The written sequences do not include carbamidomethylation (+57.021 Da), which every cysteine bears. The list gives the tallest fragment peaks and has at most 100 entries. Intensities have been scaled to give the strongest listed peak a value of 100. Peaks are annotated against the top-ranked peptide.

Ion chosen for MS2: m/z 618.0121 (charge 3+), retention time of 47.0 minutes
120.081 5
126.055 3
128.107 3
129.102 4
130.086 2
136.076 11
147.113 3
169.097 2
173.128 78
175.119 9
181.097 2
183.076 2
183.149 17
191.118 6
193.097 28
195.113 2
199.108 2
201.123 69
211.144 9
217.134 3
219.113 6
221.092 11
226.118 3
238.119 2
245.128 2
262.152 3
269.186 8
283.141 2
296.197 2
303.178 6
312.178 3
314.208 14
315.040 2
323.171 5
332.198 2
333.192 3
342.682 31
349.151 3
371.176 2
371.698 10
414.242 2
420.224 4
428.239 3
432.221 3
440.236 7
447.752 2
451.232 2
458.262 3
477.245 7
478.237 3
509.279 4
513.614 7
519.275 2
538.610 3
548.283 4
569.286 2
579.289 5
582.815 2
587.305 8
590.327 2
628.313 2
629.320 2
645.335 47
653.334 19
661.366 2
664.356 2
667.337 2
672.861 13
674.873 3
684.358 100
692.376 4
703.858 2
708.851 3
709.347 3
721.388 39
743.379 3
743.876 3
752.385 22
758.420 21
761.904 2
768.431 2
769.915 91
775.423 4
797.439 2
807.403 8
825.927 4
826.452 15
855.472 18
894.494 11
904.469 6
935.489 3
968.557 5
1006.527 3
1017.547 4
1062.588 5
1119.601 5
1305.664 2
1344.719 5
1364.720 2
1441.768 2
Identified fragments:
175.12 → y(1)
312.18 → y(2)
440.24 → y(3)
587.31 → y(4)
684.36 → y(5)
342.68 → y(5)(2+)
797.44 → y(6)
894.49 → y(7)
447.75 → y(7)(2+)
1062.59 → y(9)
1119.60 → y(10)
1344.72 → y(12)
672.86 → y(12)(2+)
1441.77 → y(13)
721.39 → y(13)(2+)
769.92 → y(14)(2+)
513.61 → y(14)(3+)
826.45 → y(15)(2+)
201.12 → b(2)
314.21 → b(3)
667.34 → y(5)-NH3
664.36 → y(12)-NH3(2+)
296.20 → b(3)-H2O
173.13 → a(2)
169.10 → int(PA)
183.15 → int(LP-CO)
195.11 → int(PP)
211.14 → int(LP)
217.13 → int(PF-CO)
226.12 → int(PQ)
245.13 → int(PF)
283.14 → int(PQG)
323.17 → int(PPQ)
420.22 → int(PPPQ)
451.23 → int(PQGPA)
477.25 → int(PPPQG)
548.28 → int(PPQGPA)
120.08 → immonium F
Match: SILPPPQGPAPIPFQHR (very high)
Chemical formula: C87H134N24O21; Calculated mass: 1851.0155 Da; Share of listed intensity explained: 63%; Backbone bonds with an ion: 13 of 16; Taxon: Homo sapiens; Observed mass: 1851.014 Da

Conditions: Sample: Homo sapiens. Fragmented using HCD.